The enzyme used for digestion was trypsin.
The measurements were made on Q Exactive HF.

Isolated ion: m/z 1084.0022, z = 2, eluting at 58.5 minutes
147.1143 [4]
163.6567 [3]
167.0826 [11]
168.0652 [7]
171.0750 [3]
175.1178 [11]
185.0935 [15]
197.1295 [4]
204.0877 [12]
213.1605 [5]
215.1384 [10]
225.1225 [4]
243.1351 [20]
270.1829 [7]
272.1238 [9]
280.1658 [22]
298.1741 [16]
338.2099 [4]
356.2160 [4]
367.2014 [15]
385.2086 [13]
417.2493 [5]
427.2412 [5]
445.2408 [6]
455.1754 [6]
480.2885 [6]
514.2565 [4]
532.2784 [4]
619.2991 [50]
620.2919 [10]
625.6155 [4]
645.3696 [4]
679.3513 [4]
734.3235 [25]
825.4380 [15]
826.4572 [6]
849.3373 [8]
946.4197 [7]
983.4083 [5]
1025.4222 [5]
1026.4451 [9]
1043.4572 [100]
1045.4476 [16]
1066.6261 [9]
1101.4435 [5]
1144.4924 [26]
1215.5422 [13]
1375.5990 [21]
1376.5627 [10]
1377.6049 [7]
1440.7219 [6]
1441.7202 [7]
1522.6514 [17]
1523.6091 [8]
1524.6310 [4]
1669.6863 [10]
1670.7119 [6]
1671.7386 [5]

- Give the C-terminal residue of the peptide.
  R, that is, arginine.

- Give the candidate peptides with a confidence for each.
  LSPSIFFC(cam)ATPPDDGNLC(cam)R [confident]

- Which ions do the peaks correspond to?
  {"1043.46": "y(9)", "619.30": "y(5)", "1144.49": "y(10)", "734.32": "y(6)", "280.17": "b(3)-H2O", "1375.60": "y(12)", "1522.65": "y(13)", "298.17": "b(3)", "367.20": "b(4)-H2O", "185.09": "int(SP)", "1215.54": "y(11)", "385.21": "b(4)", "167.08": "int(SP-H2O)", "175.12": "y(1)", "1669.69": "y(14)", "1026.45": "y(9)-NH3", "272.12": "int(SPS)", "849.34": "y(7)", "270.18": "a(3)", "946.42": "y(8)", "455.18": "int(FFC(cam))", "480.29": "b(5)-H2O", "445.24": "int(PSIF)", "645.37": "b(6)"}

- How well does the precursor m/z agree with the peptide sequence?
  +1.1 ppm, based on a calculated m/z of 1084.0010.

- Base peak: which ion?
  It is y(9) at m/z 1043.4572: the last 9 residues (PPDDGNLCR), charge 1+.

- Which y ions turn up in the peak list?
  y1, y5, y6, y7, y8, y9, y10, y11, y12, y13 and y14.

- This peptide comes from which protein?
  Sorbitol dehydrogenase (SORD, Q00796), residues 113 to 131.